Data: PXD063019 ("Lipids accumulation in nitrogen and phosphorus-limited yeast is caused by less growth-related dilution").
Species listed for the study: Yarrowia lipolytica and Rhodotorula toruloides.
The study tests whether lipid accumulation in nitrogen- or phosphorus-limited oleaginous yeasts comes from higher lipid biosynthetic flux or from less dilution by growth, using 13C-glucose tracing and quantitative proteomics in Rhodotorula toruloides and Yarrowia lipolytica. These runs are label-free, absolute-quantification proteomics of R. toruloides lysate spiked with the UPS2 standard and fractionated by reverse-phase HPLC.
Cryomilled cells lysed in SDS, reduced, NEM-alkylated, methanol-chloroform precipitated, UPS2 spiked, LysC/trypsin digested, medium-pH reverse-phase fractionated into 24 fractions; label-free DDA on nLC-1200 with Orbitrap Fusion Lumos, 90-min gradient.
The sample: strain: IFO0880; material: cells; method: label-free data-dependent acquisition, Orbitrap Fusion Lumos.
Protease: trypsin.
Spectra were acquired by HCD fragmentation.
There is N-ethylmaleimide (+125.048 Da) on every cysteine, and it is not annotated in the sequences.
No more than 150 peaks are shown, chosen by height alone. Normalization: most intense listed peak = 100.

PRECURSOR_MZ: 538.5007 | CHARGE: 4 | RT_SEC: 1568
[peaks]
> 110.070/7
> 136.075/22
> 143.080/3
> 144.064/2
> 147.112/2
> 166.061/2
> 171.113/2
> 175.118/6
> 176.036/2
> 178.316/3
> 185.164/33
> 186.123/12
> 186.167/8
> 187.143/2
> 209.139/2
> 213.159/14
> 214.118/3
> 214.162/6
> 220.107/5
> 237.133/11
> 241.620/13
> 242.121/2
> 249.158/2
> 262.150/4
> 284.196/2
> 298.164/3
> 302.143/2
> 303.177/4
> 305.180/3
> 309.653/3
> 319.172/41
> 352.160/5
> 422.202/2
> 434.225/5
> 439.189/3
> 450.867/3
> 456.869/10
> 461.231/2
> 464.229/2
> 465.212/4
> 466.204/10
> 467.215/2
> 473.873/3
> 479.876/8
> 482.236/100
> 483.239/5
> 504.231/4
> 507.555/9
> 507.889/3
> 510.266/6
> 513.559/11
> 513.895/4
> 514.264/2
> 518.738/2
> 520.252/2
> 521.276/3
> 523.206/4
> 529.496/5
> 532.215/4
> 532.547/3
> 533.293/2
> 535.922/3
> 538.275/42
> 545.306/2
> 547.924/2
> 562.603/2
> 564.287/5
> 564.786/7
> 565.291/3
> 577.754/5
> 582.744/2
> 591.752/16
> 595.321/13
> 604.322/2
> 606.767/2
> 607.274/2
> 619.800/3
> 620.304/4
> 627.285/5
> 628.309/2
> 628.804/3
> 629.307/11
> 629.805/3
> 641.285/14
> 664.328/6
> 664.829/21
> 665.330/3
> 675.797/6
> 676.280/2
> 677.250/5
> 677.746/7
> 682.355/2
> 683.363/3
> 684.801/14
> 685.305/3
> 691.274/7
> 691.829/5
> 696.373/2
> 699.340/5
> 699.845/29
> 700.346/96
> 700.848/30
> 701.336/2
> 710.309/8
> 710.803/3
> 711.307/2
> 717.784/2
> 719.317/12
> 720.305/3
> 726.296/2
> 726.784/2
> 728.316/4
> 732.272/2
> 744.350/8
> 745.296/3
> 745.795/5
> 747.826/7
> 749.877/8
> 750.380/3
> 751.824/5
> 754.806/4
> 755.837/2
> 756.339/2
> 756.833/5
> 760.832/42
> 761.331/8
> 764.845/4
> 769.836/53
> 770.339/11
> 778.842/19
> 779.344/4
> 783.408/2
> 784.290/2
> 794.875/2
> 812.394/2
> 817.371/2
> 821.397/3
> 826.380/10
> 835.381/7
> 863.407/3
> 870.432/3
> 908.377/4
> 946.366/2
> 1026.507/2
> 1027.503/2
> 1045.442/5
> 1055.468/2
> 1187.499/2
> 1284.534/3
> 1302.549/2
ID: VHDNPTEDHHVSSTIYGSR - 99%
Molecular formula: C90H135N29O33
Precursor mass error: -1.9 ppm
Bond coverage: 16 of 18
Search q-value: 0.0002
Protein match: Glutamate decarboxylase (AAT19DRAFT_10722, A0A2S9ZZK6)
Organism: Rhodotorula toruloides
Observed mass: 2149.974 Da
Fragment ions: 110.07 (Imm-H) | 136.08 (Imm-Y) | 175.12 (y1) | 209.14 (a2) | 237.13 (b2) | 241.62 (y4^2) | 242.12 (y4^2 M+1) | 262.15 (y2) | 298.16 (y5^2) | 302.14 (y3-NH3) | 319.17 (y3) | 352.16 (b3) | 456.87 (b12^3) | 464.23 (y4-H2O) | 465.21 (y4-NH3) | 466.20 (b4) | 482.24 (y4) | 483.24 (y4 M+1) | 562.60 (y15^3) | 582.74 (b10-H2O^2) | 591.75 (b10^2) | 595.32 (y5) | 641.29 (b11^2) | 675.80 (b12-H2O^2) | 676.28 (b12-NH3^2) | 684.80 (b12^2) | 685.31 (b12^2 M+1) | 696.37 (y6) | 719.32 (b13-H2O^2) | 728.32 (b13^2) | 744.35 (y13^2) | 769.84 (b14-H2O^2) | 770.34 (b14-H2O^2 M+1) | 778.84 (b14^2) | 779.34 (b14^2 M+1) | 783.41 (y7) | 794.88 (y14^2) | 826.38 (b15-H2O^2) | 835.38 (b15^2) | 870.43 (y8) | 908.38 (b8) | 1045.44 (b9)